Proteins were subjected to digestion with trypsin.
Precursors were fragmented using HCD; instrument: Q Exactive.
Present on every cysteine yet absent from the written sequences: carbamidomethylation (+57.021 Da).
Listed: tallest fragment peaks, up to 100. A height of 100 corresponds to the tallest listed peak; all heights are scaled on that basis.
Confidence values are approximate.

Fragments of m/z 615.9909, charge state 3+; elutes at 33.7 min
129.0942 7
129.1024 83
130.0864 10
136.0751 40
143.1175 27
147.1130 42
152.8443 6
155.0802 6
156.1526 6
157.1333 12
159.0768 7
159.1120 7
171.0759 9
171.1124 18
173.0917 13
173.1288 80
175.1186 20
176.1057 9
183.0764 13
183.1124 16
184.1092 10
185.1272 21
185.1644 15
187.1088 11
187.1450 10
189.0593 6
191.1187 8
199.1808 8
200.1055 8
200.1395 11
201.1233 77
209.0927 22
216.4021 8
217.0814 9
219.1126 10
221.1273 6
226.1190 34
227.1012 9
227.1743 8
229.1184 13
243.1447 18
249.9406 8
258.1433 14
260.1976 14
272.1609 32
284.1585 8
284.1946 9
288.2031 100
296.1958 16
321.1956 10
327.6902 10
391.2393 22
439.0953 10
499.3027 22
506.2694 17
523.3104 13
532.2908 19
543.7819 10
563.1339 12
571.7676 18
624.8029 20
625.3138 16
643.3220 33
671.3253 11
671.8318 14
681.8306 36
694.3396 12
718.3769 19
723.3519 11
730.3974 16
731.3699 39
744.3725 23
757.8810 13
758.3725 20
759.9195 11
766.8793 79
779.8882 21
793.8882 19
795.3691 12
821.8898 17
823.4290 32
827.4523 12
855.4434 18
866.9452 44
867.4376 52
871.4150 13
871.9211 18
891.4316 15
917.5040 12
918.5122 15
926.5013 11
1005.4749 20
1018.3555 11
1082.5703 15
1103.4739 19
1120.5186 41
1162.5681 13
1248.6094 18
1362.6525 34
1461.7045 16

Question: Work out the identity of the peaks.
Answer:
y1 147.1130
y2 260.1976
y3 391.2393
y4 506.2694
y5 643.3220
y6 744.3725
y7 891.4316
y8 1005.4749
y9 1120.5186
y10 1248.6094
y10^2 624.8029
y11 1362.6525
y11^2 681.8306
y12 1461.7045
y12^2 731.3699
y13^2 766.8793
y14^2 823.4290
y15^2 866.9452
b2 201.1233
b14^2 793.8882
y1-H2O 129.1024
y1-NH3 130.0864
y5-H2O 625.3138
y9-NH3 1103.4739
y13-H2O^2 757.8810
y13-NH3^2 758.3725
b2-H2O 183.1124
b3-H2O 296.1958
a2 173.1288
internal AV-CO 143.1175
internal IA-CO 157.1333
internal AV 171.1124
internal IA 185.1272
internal NK 243.1447
internal SIA 272.1609

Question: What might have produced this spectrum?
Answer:
- ISIAVNKDNFTHDMIK (confidence 99%)

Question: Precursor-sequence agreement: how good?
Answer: The error is +2.9 ppm, given a calculated m/z of 615.9891.

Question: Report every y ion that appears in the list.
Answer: y1, y2, y3, y4, y5, y6, y7, y8, y9, y10, y11, y12, y13, y14 and y15.